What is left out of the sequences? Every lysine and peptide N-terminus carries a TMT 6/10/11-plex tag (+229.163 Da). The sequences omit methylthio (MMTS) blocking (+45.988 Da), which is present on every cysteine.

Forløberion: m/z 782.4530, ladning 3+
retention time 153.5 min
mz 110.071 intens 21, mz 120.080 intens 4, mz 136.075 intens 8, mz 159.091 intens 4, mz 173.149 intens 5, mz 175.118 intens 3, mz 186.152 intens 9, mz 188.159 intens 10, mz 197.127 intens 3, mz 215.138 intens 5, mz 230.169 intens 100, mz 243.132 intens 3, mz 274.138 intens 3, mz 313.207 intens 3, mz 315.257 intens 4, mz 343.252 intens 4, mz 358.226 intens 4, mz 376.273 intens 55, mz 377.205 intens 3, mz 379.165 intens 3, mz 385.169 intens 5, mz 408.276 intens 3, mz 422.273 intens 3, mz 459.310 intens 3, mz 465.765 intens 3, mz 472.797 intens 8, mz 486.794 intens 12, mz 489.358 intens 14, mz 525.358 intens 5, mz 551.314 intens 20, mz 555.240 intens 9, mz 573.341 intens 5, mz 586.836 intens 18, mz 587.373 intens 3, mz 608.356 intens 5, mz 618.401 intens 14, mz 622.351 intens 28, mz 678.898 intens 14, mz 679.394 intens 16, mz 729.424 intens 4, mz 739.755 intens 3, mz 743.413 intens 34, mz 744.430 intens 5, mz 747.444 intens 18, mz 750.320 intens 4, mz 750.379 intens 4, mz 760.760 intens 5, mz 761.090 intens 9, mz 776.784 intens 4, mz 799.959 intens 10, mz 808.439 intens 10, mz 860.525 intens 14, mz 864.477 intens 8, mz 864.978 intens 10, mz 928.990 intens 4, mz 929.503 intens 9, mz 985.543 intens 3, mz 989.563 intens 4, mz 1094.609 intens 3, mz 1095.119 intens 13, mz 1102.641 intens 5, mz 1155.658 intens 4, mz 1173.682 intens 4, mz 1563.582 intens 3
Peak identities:
376.273	y1 +K
489.358	y2 +L
618.401	y3 +E
747.444	y4 +E
860.525	y5 +L
989.563	y6 +E
1102.641	y7 +L
1173.682	y8 +A
358.226	b1 +Q
422.273	b3(2+) +KQ
486.794	b4(2+) +Q[+0.9840]
551.314	b5(2+) +E
586.836	b6(2+) +A
622.351	b7(2+) +A
678.898	b8(2+) +L
743.413	b9(2+) +E
799.959	b10(2+) +L
864.477	b11(2+) +E
928.990	b12(2+) +E
985.543	b13(2+) +L
729.424	y4-H2O
1155.658	y8-H2O
776.784	prec-NH3(3+)
215.138	int. LE-CO
243.132	int. LE
230.169	intact tag
679.394	b8(2+) isotope
864.978	b11(2+) isotope
Likeliest peptide: QKQQ[+0.9840]EAALELEELK, 80% / Q[+0.9840]KQQEAALELEELK, 10% / QKQ[+0.9840]QEAALELEELK, 10%

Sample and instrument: Organisms in this study: Mus musculus and Rattus norvegicus. Proteins were proteolysed with trypsin. Run on Q Exactive HF.